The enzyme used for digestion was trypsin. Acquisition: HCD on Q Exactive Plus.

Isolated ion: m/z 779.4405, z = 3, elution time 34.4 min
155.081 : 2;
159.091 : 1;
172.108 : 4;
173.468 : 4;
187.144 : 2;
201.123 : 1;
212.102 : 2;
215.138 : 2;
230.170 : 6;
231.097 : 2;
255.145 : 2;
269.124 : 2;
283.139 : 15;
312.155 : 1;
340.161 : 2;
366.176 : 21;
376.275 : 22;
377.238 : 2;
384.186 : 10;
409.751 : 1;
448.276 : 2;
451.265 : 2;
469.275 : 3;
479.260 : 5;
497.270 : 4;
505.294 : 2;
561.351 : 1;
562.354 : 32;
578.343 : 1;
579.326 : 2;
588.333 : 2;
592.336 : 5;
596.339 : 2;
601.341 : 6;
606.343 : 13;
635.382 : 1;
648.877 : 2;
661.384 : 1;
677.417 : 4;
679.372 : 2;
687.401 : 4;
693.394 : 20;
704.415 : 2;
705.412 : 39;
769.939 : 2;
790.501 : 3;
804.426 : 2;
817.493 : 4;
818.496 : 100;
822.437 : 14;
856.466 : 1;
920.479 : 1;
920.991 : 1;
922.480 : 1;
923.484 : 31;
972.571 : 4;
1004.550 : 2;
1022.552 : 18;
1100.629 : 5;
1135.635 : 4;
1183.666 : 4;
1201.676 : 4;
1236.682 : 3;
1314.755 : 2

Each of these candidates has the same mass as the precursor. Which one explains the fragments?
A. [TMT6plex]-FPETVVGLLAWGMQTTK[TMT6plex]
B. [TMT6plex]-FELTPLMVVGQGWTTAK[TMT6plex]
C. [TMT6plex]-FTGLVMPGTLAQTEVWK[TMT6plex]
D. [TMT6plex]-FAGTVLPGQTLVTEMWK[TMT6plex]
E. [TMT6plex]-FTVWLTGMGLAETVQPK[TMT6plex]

Choice D, [TMT6plex]-FAGTVLPGQTLVTEMWK[TMT6plex].

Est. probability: 99%
Peak annotations: y1+ +K[TMT6plex] (376.28), y2+ +W (562.35), y3+ +M (693.39), y4+ +E (822.44), y5+ +T (923.48), y6+ +V (1022.55), y7+ +L (1135.64), y8+ +T (1236.68), b1+ +[TMT6plex]-F (377.24), b2+ +A (448.28), b3+ +G (505.29), b4+ +T (606.34), b5+ +V (705.41), b6+ +L (818.50), b8+ +PG (972.57), b9+ +Q (1100.63), b10+ +T (1201.68), b11+ +L (1314.76), y4-H2O+ (804.43), y6-H2O+ (1004.55), b4-H2O+ (588.33), b5-H2O+ (687.40), b10-H2O+ (1183.67), a5+ (677.42), a6+ (790.50), PG internal (155.08), TL-CO internal (187.14), TV internal (201.12), TL internal (215.14), TE internal (231.10), PGQ internal (283.14), PGQT internal (384.19), PGQTL internal (497.27), PGQTLV internal (596.34), immonium W (159.09), intact tag (230.17)